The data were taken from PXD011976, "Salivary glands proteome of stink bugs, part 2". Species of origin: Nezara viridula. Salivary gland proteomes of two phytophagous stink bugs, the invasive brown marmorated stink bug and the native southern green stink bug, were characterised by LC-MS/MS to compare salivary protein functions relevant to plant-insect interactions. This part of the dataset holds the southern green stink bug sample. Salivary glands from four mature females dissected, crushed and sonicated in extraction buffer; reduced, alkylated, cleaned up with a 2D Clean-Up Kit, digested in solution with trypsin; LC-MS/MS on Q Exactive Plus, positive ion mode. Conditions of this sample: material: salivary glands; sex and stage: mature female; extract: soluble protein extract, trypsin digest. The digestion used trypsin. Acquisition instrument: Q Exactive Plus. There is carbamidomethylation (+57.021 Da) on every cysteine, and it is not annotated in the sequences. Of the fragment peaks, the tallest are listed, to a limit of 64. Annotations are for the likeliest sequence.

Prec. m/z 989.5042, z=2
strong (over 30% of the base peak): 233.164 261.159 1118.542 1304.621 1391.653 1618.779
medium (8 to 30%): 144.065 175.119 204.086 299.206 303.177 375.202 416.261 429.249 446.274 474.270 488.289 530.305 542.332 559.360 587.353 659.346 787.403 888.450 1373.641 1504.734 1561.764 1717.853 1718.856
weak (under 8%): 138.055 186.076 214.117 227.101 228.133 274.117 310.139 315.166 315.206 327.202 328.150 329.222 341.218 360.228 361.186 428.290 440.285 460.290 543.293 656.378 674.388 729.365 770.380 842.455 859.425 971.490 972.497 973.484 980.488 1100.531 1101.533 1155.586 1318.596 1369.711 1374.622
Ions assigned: 175.119 y1, 214.117 VGG internal, 228.133 NL internal, 233.164 a2, 261.159 b2, 274.117 SW internal, 303.177 y2, 315.166 GGLS internal, 327.202 VGGL internal, 360.228 b3, 361.186 FVGG internal, 416.261 y3, 446.274 a5, 474.270 b5, 530.305 y4, 559.360 a6, 587.353 b6, 656.378 b7-H2O, 659.346 y5, 674.388 b7, 770.380 y6-NH3, 787.403 y6, 842.455 b8-H2O, 859.425 y15^2+, 888.450 y7, 971.490 b9-H2O, 1100.531 y9-H2O, 1101.533 y9-H2O isotope, 1118.542 y9, 1304.621 y10, 1373.641 y11-H2O, 1374.622 y11-NH3, 1391.653 y11, 1504.734 y12, 1561.764 y13, 1618.779 y14, 1717.853 y15, 1718.856 y15 isotope
Leading candidate: LFVGGLSWETTQENLQR
Match confidence: 99%
Mods: none; Chemical formula: C88H136N24O28; Calculated mass: 1976.9956 Da; Mass error: -0.9 ppm; Intensity explained: 81%; Cleavages seen: 14 of 16; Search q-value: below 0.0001; From protein: RRM domain-containing protein (NEZAVI_LOCUS15213, A0A9P0MX57); Observed mass: 1976.994 Da; Stretches of unproven order: L1-F2, E9-T10